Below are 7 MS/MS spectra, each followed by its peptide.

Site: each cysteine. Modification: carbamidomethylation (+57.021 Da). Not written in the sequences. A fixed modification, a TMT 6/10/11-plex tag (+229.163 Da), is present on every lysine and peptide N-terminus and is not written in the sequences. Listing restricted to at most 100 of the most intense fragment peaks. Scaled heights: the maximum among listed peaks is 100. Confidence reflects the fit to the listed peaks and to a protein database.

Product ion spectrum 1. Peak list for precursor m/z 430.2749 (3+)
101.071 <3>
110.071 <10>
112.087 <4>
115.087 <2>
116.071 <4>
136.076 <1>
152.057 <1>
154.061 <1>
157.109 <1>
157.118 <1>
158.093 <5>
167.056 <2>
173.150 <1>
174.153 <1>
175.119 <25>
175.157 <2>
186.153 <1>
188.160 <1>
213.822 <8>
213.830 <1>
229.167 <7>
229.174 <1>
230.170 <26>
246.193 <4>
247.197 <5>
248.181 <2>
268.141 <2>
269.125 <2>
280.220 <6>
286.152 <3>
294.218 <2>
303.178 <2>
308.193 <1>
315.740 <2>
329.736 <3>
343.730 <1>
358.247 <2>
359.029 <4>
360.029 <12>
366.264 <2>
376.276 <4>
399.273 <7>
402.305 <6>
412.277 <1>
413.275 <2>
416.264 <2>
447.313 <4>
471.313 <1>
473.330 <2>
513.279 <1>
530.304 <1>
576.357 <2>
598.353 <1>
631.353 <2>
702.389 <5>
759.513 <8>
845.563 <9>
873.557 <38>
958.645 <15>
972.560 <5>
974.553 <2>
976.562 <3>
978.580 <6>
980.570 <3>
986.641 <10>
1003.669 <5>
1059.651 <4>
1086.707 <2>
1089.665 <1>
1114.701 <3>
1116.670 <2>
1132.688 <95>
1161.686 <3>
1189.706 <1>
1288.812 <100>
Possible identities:
1. KATNLQR, probability 99%
Elemental formula: C50[13C]8H103N15[15N]2O15; Observed mass: 1287.803 Da
Peak labels:
m/z 175.119: y1
m/z 303.178: y2
m/z 416.264: y3
m/z 530.304: y4
m/z 631.353: y5
m/z 702.389: y6
m/z 294.218: b1++
m/z 329.736: b2++
m/z 759.513: b3
m/z 873.557: b4
m/z 986.641: b5
m/z 1114.701: b6
m/z 157.109: y1-H2O
m/z 158.093: y1-NH3
m/z 286.152: y2-NH3
m/z 513.279: y4-NH3
m/z 845.563: a4
m/z 958.645: a5
m/z 1086.707: a6
m/z 1288.812: precursor
m/z 101.071: immonium Q
m/z 112.087: immonium R-NH3
m/z 230.170: tag ion

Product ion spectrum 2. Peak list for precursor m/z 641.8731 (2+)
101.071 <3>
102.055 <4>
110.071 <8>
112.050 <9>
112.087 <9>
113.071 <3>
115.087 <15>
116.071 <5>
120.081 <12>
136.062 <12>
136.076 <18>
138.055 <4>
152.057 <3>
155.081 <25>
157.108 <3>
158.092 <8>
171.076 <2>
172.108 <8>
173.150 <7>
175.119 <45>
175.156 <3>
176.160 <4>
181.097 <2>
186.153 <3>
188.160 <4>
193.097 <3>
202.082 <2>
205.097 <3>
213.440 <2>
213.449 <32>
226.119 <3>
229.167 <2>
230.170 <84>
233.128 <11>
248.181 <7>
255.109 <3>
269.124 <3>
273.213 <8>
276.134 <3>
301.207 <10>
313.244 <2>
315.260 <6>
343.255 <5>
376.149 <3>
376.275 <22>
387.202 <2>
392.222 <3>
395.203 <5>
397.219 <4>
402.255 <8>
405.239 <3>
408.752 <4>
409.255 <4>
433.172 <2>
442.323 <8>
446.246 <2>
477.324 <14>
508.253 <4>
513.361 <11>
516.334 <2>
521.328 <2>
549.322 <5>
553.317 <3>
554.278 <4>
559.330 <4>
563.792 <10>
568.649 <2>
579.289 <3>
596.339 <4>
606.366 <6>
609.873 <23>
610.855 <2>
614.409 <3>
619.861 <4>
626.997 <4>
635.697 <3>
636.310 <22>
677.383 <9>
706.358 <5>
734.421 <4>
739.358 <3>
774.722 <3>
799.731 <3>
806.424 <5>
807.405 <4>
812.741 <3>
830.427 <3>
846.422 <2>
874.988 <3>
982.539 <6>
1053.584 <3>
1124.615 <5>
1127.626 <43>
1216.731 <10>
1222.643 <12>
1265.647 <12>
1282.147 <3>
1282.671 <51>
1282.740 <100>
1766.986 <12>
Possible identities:
1. ATFQETK, probability 90%
Elemental formula: C52[13C]8H97N11[15N]2O17; Observed mass: 1281.732 Da
Peak labels:
m/z 376.275: y1
m/z 477.324: y2
m/z 606.366: y3
m/z 734.421: y4
m/z 982.539: y6
m/z 301.207: b1
m/z 402.255: b2
m/z 549.322: b3
m/z 677.383: b4
m/z 806.424: b5
m/z 273.213: a1
m/z 521.328: a3
m/z 1282.740: precursor
m/z 101.071: immonium Q
m/z 102.055: immonium E
m/z 120.081: immonium F
m/z 230.170: tag ion

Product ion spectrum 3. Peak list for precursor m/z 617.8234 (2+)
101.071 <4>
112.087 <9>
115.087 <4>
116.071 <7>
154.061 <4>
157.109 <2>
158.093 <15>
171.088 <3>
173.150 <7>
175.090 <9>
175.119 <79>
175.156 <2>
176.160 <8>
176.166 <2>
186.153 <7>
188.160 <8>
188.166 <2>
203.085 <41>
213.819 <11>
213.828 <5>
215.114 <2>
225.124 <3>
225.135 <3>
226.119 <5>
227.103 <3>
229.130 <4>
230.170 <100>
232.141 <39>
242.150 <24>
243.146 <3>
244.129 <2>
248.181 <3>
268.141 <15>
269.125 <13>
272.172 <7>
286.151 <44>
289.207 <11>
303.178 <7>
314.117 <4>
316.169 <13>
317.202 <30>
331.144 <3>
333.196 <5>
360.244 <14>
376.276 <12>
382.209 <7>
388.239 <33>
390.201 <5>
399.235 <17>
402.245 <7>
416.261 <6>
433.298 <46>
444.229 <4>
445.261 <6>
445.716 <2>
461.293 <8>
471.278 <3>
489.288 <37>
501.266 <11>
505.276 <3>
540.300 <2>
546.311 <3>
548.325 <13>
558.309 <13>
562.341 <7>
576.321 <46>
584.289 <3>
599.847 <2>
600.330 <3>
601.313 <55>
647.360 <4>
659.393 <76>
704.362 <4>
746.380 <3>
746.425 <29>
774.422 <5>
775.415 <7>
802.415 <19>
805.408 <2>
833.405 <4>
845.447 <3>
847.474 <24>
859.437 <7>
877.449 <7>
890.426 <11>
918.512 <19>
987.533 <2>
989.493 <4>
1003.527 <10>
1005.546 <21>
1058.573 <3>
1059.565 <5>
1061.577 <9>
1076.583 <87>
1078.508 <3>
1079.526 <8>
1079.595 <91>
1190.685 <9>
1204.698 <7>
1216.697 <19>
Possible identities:
1. CVSQEGVAR, probability 90%
Elemental formula: C47[13C]4H88N15[15N]O17S; Observed mass: 1233.632 Da
Peak labels:
m/z 175.119: y1
m/z 402.245: y4
m/z 746.380: y7
m/z 845.447: y8
m/z 390.201: b1
m/z 704.362: b4
m/z 833.405: b5
m/z 890.426: b6
m/z 989.493: b7
m/z 157.109: y1-H2O
m/z 158.093: y1-NH3
m/z 229.130: y2-NH3
m/z 805.408: a5
m/z 101.071: immonium Q
m/z 112.087: immonium R-NH3
m/z 230.170: tag ion

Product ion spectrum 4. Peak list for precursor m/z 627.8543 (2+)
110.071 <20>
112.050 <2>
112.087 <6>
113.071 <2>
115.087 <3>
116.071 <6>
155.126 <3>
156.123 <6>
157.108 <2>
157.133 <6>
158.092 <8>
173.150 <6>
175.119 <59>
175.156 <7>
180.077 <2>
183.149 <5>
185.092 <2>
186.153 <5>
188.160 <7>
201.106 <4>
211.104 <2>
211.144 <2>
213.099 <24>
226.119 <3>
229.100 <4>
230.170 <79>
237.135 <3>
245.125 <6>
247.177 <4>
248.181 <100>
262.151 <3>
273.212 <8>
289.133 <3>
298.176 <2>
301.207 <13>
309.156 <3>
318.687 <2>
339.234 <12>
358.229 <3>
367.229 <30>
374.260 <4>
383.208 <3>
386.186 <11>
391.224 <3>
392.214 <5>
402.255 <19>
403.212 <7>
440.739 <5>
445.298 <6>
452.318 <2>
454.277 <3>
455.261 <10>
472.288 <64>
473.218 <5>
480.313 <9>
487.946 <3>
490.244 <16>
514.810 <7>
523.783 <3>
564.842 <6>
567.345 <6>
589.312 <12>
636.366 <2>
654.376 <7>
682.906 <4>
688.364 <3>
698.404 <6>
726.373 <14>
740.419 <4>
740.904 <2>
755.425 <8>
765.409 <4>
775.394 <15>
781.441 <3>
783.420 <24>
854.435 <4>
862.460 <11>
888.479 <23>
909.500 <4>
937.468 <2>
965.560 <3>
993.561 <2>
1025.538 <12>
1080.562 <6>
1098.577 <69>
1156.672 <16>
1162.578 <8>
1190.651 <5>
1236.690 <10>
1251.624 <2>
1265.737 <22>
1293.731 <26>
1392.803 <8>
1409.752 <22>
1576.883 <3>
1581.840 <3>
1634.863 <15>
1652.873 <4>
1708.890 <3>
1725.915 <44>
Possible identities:
1. HLSSEPLSR, probability 99%
Elemental formula: C51[13C]4H92N15[15N]O17; Observed mass: 1253.694 Da
Peak labels:
m/z 175.119: y1
m/z 262.151: y2
m/z 472.288: y4
m/z 688.364: y6
m/z 775.394: y7
m/z 888.479: y8
m/z 367.229: b1
m/z 480.313: b2
m/z 567.345: b3
m/z 654.376: b4
m/z 783.420: b5
m/z 392.214: b5++
m/z 440.739: b6++
m/z 993.561: b7
m/z 157.108: y1-H2O
m/z 158.092: y1-NH3
m/z 245.125: y2-NH3
m/z 454.277: y4-H2O
m/z 455.261: y4-NH3
m/z 636.366: b4-H2O
m/z 318.687: b4-H2O++
m/z 765.409: b5-H2O
m/z 383.208: b5-H2O++
m/z 862.460: b6-H2O
m/z 339.234: a1
m/z 452.318: a2
m/z 755.425: a5
m/z 965.560: a7
m/z 298.176: int PLS
m/z 110.071: immonium H
m/z 112.087: immonium R-NH3
m/z 230.170: tag ion

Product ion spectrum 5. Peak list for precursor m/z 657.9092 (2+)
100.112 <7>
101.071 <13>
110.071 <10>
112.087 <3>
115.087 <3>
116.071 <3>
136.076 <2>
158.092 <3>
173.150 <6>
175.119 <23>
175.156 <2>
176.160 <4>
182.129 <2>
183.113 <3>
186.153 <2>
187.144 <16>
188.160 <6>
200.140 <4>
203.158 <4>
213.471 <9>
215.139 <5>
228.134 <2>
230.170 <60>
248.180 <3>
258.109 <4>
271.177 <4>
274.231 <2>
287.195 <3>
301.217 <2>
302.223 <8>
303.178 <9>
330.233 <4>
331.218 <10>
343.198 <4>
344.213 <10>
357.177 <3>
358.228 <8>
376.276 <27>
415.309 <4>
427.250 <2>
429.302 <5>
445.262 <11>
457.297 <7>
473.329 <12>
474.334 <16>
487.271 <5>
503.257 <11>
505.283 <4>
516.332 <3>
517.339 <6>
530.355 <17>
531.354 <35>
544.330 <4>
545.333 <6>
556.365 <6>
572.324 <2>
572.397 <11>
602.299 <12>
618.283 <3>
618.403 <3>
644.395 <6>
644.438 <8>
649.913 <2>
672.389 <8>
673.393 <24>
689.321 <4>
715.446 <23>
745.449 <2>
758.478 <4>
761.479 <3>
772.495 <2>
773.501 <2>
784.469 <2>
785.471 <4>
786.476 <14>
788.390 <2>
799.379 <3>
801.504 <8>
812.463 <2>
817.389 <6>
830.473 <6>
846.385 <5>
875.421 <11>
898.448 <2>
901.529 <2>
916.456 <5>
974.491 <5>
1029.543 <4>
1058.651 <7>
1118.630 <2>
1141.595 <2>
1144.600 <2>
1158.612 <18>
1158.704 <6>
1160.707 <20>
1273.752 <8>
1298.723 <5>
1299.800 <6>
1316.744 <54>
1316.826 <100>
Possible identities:
1. TNVQLPGK, probability 90%
Elemental formula: C53[13C]8H105N13[15N]2O16; Observed mass: 1313.804 Da
Peak labels:
m/z 376.276: y1
m/z 530.355: y3
m/z 331.218: b1
m/z 445.262: b2
m/z 544.330: b3
m/z 672.389: b4
m/z 785.471: b5
m/z 427.250: b2-H2O
m/z 516.332: a3
m/z 644.395: a4
m/z 101.071: immonium Q
m/z 230.170: tag ion

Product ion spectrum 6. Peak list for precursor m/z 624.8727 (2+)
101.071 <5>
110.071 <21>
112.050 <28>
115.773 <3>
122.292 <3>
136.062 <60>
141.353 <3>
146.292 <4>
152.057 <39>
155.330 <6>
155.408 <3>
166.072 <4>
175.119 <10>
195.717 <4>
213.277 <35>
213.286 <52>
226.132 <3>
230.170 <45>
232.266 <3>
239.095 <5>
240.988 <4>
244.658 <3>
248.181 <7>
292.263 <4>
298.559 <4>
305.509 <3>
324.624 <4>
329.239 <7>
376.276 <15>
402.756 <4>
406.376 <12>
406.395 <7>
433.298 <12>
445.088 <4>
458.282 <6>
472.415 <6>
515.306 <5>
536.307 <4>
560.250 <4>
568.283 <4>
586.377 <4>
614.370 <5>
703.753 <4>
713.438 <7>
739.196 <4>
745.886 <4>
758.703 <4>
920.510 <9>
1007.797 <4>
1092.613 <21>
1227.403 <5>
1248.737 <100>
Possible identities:
1. VEGVVCK, probability 90%
Elemental formula: C49[13C]8H99N11[15N]2O15S; Observed mass: 1247.731 Da
Peak labels:
m/z 376.276: y1
m/z 536.307: y2
m/z 920.510: y6
m/z 329.239: b1
m/z 458.282: b2
m/z 515.306: b3
m/z 614.370: b4
m/z 713.438: b5
m/z 586.377: a4
m/z 1248.737: precursor
m/z 230.170: tag ion

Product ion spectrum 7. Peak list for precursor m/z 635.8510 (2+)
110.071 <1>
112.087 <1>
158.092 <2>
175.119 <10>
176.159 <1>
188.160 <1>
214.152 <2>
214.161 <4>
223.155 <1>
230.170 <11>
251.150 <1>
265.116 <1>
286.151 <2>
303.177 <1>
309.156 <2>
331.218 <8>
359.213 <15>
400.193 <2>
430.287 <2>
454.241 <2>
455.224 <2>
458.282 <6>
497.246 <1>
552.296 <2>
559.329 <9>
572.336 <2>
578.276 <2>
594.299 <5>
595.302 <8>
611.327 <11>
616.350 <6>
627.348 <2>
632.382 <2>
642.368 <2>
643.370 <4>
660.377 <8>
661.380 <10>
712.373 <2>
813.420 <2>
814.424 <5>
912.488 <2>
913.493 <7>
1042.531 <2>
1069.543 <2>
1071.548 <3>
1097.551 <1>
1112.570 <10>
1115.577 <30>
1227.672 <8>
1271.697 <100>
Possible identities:
1. EVTTPPNQR, probability 99%
Elemental formula: C51[13C]4H92N15[15N]O18; Observed mass: 1269.687 Da
Peak labels:
m/z 175.119: y1
m/z 303.177: y2
m/z 611.327: y5
m/z 712.373: y6
m/z 813.420: y7
m/z 912.488: y8
m/z 359.213: b1
m/z 458.282: b2
m/z 559.329: b3
m/z 660.377: b4
m/z 158.092: y1-NH3
m/z 286.151: y2-NH3
m/z 400.193: y3-NH3
m/z 497.246: y4-NH3
m/z 594.299: y5-NH3
m/z 642.368: b4-H2O
m/z 331.218: a1
m/z 430.287: a2
m/z 632.382: a4
m/z 309.156: int PPN
m/z 112.087: immonium R-NH3
m/z 230.170: tag ion

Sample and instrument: Taxonomy: Homo sapiens. Peptides were generated by digestion with trypsin. Measurements were performed with Q Exactive HF-X as the instrument. The peak lists were processed by MaxQuant, which moves fragments of known charge to their 1+ m/z.